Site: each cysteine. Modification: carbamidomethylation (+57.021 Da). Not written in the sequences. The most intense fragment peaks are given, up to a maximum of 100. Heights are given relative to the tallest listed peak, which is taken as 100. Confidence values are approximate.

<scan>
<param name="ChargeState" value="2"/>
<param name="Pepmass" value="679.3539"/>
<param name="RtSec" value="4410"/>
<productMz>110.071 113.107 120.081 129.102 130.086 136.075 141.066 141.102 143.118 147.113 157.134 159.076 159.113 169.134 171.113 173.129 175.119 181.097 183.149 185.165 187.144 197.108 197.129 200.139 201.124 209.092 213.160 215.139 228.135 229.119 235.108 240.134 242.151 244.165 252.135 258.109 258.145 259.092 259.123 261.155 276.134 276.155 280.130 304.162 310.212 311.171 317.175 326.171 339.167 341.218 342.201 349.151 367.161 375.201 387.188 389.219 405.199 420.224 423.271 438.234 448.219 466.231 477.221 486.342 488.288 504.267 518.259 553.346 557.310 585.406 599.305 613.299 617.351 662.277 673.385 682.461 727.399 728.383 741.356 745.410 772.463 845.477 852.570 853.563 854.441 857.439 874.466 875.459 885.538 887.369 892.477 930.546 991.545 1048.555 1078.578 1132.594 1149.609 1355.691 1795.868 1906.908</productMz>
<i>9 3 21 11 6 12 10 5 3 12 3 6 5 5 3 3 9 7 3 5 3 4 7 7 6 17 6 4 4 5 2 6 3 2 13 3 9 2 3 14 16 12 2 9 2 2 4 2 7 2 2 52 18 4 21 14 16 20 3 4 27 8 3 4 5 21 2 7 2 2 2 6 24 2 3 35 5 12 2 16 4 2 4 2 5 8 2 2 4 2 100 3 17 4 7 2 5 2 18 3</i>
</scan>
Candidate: (pyro)-QPASVFQLVEEK - 0.99
Modifications: cyclisation to pyroglutamate on the N-terminus | Calculated monoisotopic mass: 1356.6925 Da | Precursor mass error: +0.5 ppm | Measured neutral mass: 1356.693 Da
Interpreted peaks:
imm. F 120.081
y1-H2O 129.102
y1-NH3 130.086
internal AS-H2O 141.066
y1 147.113
internal AS 159.076
a2 181.097
internal LV-CO 185.165
internal VE-CO 201.124
b2 209.092
internal LV 213.160
internal VE 229.119
internal QL 242.151
a3 252.135
y2-H2O 258.145
internal EE 259.092
internal FQ 276.134
y2 276.155
b3 280.130
a4 339.167
internal QLV 341.218
internal LVE 342.201
b4-H2O 349.151
b4 367.161
internal VFQ 375.201
y3-H2O 387.188
internal FQL 389.219
y3 405.199
y7-NH3++ 438.234
b5-H2O 448.219
b5 466.231
internal VFQL 488.288
y4 504.267
b6 613.299
y5 617.351
y6-H2O 727.399
y6-NH3 728.383
b7 741.356
y6 745.410
b8 854.441
y7-H2O 874.466
y7-NH3 875.459
y7 892.477
y8 991.545
y9 1078.578
y10-NH3 1132.594
y10 1149.609

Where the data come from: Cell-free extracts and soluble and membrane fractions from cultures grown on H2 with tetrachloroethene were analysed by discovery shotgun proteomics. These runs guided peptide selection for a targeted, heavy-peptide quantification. The enzyme used for digestion was trypsin. What were the spectra measured on? Orbitrap Exploris 480.